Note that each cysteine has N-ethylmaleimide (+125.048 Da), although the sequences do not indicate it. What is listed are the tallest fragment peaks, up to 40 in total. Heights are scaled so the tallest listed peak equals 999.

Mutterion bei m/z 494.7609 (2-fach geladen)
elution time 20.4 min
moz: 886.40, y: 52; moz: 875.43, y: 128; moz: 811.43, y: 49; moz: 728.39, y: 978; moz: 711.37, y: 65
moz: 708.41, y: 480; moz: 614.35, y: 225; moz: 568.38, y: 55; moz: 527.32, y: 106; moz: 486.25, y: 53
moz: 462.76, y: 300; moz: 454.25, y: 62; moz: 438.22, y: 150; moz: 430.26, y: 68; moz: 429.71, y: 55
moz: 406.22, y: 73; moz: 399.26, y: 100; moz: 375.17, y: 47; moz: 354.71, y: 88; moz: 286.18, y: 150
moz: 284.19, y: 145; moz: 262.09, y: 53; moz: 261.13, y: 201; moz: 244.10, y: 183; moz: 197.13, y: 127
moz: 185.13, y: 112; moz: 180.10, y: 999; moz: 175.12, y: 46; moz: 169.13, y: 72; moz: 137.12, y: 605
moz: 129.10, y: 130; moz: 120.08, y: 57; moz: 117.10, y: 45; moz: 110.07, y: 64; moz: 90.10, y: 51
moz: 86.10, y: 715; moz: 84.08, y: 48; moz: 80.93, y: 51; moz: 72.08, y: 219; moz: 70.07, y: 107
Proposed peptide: LM[Oxidation]NSQITR[Label:13C(6)15N(4)]
P(correct): 99%
Modifications: oxidation on M2 and a heavy SILAC label on R8
Monoisotopic mass: 987.5047 Da
Mass error: +2.6 ppm
Intensity explained: 50%
Bonds covered: 7 of 7
Observed mass: 987.507 Da
Stretches of unproven order: none
Fragment assignments: 86.10 = imm. L/I, 185.13 = y1, 197.13 = b2-CH4SO, 261.13 = b2, 262.09 = M[Oxidation]N internal, 286.18 = y2, 375.17 = b3, 399.26 = y3, 406.22 = y7-CH4SO²⁺, 429.71 = y7-NH3²⁺, 438.22 = y7²⁺, 462.76 = parent-CH4SO²⁺, 486.25 = parent-NH3²⁺, 527.32 = y4, 614.35 = y5, 711.37 = y6-NH3, 728.39 = y6, 811.43 = y7-CH4SO, 875.43 = y7

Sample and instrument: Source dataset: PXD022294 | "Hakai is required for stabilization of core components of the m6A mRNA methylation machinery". The biological material was derived from Drosophila melanogaster. Sample conditions: strain: S2R+; material: cells; silac mix: Hakai knockdown (heavy) vs lacZ control knockdown (light), forward. Proteins were proteolysed with trypsin. Precursors were fragmented using HCD; instrument: Q Exactive Plus.